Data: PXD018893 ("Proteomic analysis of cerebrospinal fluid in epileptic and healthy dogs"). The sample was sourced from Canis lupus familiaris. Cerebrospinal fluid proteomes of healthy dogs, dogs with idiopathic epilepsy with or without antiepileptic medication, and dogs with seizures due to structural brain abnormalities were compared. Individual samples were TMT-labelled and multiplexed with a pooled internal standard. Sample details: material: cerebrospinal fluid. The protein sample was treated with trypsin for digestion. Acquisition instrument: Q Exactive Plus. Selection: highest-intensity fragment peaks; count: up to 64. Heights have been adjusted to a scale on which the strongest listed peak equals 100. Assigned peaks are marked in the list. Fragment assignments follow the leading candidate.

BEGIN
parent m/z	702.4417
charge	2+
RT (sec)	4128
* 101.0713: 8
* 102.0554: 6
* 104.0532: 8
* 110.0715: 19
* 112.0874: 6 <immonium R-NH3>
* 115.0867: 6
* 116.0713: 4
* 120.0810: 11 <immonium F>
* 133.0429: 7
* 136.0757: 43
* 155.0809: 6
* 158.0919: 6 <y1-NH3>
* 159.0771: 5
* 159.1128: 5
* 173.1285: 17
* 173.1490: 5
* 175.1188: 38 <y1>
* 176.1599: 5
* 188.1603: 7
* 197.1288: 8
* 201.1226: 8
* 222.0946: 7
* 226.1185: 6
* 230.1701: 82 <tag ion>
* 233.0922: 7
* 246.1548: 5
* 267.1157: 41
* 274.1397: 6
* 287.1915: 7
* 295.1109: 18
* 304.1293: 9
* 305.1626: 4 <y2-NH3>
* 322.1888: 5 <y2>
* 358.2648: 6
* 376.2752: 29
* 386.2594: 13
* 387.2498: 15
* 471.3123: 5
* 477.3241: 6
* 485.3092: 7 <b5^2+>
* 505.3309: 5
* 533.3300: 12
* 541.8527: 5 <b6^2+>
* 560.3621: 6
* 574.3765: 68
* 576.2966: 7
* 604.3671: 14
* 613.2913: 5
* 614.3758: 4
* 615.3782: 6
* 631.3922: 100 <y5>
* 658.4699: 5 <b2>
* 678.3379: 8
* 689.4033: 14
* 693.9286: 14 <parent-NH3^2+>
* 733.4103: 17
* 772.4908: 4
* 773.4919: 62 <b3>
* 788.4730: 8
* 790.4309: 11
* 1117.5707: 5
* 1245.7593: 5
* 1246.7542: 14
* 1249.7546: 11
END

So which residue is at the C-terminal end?
R (arginine).

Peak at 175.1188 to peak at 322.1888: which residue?
Gap 147.0700: phenylalanine (F), residue mass 147.0684.

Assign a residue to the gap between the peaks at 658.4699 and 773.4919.
It works out to 115.0220, which fits aspartate (D) (residue mass 115.0269).

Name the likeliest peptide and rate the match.
[TMT6plex]-AK[TMT6plex]DPVLFR
How sure: good

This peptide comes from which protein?
Ganglioside GM2 activator (GM2A, A0A8C0QF58), residues 45 to 52.